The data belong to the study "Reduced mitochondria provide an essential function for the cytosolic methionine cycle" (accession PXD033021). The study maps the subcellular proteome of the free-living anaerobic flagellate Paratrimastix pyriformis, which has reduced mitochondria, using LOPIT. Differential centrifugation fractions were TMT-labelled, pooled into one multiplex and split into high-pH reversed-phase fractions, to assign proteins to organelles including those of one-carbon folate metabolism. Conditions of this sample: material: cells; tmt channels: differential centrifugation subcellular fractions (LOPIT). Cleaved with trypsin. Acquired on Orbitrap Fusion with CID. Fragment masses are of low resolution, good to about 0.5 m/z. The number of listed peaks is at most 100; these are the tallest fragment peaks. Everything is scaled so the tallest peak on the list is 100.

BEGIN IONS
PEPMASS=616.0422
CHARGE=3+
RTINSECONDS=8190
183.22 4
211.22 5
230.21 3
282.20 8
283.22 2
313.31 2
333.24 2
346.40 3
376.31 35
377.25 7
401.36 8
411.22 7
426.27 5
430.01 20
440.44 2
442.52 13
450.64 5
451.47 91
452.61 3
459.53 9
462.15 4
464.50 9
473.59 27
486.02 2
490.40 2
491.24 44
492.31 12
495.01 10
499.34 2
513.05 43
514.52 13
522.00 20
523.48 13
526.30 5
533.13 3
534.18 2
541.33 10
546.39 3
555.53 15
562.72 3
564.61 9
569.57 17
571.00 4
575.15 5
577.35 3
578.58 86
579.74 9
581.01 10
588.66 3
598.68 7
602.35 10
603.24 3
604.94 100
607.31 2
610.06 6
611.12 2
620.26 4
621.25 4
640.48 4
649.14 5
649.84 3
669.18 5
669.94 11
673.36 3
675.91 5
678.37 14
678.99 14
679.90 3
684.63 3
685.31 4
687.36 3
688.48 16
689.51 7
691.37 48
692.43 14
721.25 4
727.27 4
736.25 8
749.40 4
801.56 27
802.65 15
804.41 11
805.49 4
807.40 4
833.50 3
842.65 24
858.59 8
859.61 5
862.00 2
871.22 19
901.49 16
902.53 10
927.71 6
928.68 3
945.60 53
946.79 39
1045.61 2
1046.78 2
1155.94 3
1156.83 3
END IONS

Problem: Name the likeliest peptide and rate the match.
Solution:
  (tmt)-VIVFIGSPIAEDK(tmt) (near certain)

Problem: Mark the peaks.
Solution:
376.31	y1+
491.24	y2+
620.26	y3+
691.37	y4+
804.41	y5+
901.49	y6+
451.47	y6++
495.01	y7++
1045.61	y8+
541.33	b3+
688.48	b4+
801.56	b5+
401.36	b5++
858.59	b6+
430.01	b6++
945.60	b7+
473.59	b7++
522.00	b8++
578.58	b9++
678.37	b11++
602.35	y3-H2O+
673.36	y4-H2O+
514.52	y8-H2O++
464.50	b7-H2O++
513.05	b8-H2O++
569.57	b9-H2O++
604.94	b10-H2O++
523.48	y8++ or b3-H2O+
377.25	y1+ isotope
492.31	y2+ isotope
603.24	y3-H2O+ isotope
689.51	b4+ isotope
692.43	y4+ isotope
802.65	b5+ isotope
805.49	y5+ isotope
859.61	b6+ isotope
902.53	y6+ isotope
946.79	b7+ isotope

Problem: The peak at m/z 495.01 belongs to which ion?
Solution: m/z 495.01, ion y7++, the last 7 residues (SPIAEDK), charge 2+.

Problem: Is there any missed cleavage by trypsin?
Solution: Zero missed sites.

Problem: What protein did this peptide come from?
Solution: 26S proteasome non-ATPase regulatory subunit 4 (PAPYR_1174, A0ABQ8USA9), residues 282 to 294.

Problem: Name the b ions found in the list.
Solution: b3, b4, b5, b6, b7, b8, b9 and b11.